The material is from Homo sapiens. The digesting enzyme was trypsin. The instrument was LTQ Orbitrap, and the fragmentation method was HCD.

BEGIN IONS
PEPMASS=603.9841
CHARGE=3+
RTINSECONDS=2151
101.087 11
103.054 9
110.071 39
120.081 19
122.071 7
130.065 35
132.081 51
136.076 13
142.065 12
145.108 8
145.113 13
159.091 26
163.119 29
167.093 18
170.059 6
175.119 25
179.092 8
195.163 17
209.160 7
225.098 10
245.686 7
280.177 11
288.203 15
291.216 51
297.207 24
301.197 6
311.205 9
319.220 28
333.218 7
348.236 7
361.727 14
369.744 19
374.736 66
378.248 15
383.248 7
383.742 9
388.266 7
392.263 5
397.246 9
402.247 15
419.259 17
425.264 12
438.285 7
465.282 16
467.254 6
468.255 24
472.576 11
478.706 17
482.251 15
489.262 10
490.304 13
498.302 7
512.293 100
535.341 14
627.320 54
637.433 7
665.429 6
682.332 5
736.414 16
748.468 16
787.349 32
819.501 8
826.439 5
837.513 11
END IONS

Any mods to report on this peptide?
Yes, an iTRAQ 4-plex tag on the N-terminus, an iTRAQ 4-plex tag on K1, carbamidomethylation on C7 and deamidation on N8.

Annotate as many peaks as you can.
{"175.12": "y1", "288.20": "y2", "425.26": "y3", "512.29": "y4", "627.32": "y5", "787.35": "y6", "209.16": "b1++", "665.43": "b3", "333.22": "b3++", "383.74": "b4++", "837.51": "b5", "419.26": "b5++", "478.71": "y7-NH3++", "748.47": "b4-H2O", "374.74": "b4-H2O++", "819.50": "b5-H2O", "637.43": "a3", "225.10": "int SH", "110.07": "H immonium", "120.08": "F immonium", "159.09": "W immonium"}

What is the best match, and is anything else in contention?
- [iTRAQ4plex]-K[iTRAQ4plex]TFTAWC[Carbamidomethyl]N[Deamidated]SHLR, secure, 98%

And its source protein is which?
Alpha-actinin-1 (ACTN1, P12814), residues 35 to 46; the same sequence is also encoded elsewhere (other genes: 3).

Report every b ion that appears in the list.
b1, b3, b4 and b5.

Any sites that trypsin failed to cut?
Cleavage did not occur after K1; the total is 1.